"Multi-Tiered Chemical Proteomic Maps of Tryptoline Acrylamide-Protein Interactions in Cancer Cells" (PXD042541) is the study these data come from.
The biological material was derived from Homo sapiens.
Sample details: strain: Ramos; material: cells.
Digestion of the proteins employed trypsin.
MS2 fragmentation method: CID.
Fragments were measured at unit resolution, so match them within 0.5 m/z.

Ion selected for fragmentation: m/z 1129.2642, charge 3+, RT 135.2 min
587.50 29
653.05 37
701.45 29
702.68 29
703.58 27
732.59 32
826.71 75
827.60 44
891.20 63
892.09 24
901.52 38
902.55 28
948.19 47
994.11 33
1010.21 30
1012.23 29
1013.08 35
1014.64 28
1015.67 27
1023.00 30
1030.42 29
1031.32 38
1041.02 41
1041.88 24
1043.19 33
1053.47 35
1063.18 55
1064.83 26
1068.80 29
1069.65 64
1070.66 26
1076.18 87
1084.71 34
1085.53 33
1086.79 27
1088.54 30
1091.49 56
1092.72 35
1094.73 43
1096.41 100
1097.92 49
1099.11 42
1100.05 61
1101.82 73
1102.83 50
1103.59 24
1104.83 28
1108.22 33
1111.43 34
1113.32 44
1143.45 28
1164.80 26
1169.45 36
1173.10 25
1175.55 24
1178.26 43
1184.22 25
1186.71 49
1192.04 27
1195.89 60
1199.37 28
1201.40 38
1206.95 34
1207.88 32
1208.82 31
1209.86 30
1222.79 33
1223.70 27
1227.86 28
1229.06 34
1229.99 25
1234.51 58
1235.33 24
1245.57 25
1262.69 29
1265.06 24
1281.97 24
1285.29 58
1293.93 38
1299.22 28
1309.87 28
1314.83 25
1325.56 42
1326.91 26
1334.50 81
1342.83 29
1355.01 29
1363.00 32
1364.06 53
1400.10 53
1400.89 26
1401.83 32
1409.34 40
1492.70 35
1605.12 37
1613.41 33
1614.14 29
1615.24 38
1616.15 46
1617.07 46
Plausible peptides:
1) [TMTpro]-GNGEK[TMTpro]PLTMDEIENFSLTVNPLSDR selected as M+1 | 0.30
2) [TMTpro]-GNGEK[TMTpro]PLTMDEIEN[Deamidated]FSLTVNPLSDR | 0.30
3) [TMTpro]-GN[Deamidated]GEK[TMTpro]PLTMDEIENFSLTVNPLSDR | 0.25
Source protein: Protein DOP1A (DOP1A, Q5JWR5) | Location: 1054-1078 | Protein's organism: Homo sapiens
Peak identities, assuming the first: [(826.71, "b10(2+)"), (1101.82, "y10"), (891.20, "b11(2+)"), (1400.10, "b20(2+)"), (1102.83, "y10 iso1"), (1097.92, "y19(2+)"), (1094.73, "b5"), (1041.02, "y18(2+)"), (901.52, "y8"), (653.05, "b7(2+)"), (1012.23, "b13(2+)"), (1342.83, "b19(2+)"), (701.45, "y6"), (1014.64, "y9")]